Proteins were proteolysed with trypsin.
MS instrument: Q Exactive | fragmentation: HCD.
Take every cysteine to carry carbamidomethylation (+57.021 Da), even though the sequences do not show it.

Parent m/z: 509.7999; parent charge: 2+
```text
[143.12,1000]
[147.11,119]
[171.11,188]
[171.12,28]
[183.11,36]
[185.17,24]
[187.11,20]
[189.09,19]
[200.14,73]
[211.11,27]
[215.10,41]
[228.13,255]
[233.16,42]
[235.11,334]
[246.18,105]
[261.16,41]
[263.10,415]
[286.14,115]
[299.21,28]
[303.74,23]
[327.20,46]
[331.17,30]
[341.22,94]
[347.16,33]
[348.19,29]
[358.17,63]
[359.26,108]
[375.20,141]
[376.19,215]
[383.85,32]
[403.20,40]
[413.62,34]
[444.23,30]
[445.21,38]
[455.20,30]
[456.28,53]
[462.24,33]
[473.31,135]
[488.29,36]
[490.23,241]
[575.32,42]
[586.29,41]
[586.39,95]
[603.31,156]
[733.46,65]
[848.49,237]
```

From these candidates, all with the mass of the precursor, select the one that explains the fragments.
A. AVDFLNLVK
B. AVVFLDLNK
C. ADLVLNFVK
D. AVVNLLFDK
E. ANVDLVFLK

A - AVDFLNLVK. For the b and y ions, the match counts are 9 for A, 4 for B, 2 for C, 3 for D and 1 for E.

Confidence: 99%
Labelled peaks: a2 at 143.12, y1 at 147.11, b2 at 171.11, internal-VD-CO at 187.11, internal-LN-CO at 200.14, internal-VD at 215.10, internal-LN at 228.13, internal-FL-CO at 233.16, internal-DF-CO at 235.11, y2 at 246.18, internal-FL at 261.16, internal-DF at 263.10, b3 at 286.14, internal-NLV at 327.20, internal-LNL at 341.22, y3 at 359.26, internal-FLN at 375.20, internal-DFL at 376.19, y4-NH3 at 456.28, y4 at 473.31, internal-FLNL at 488.29, internal-DFLN at 490.23, y5 at 586.39, y6 at 733.46, y7 at 848.49